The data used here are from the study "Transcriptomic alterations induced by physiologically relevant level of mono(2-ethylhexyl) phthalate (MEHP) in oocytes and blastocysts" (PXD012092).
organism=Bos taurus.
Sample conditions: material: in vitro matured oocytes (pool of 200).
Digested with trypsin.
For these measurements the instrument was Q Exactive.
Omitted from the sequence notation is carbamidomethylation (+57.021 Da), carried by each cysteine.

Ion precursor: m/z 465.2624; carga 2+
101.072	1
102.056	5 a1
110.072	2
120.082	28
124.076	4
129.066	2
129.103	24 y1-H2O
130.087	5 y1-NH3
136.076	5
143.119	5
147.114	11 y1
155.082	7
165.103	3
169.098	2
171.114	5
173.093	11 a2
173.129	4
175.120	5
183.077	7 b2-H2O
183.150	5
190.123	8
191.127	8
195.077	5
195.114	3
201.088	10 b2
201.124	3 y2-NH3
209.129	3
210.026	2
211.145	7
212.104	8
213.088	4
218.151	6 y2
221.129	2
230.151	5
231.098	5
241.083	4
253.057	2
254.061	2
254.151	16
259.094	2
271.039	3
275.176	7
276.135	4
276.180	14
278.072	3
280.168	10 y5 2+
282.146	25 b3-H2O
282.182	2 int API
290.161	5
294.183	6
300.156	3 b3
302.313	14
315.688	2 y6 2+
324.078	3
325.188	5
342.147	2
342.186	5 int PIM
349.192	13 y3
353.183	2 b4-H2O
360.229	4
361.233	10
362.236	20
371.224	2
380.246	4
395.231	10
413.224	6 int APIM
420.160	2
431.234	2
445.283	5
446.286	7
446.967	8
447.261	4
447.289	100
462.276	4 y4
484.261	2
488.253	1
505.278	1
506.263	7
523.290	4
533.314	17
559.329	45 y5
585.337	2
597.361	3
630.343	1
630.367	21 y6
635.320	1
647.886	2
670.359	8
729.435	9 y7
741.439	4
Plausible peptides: {"EAVAPIMAK": "near certain, 99%"}
Elemental formula: C41H72N10O12S
Theoretical neutral mass: 928.5052 Da
Backbone bonds with an ion: 7 of 8
Protein's organism: Bos taurus
Neutral mass: 928.510 Da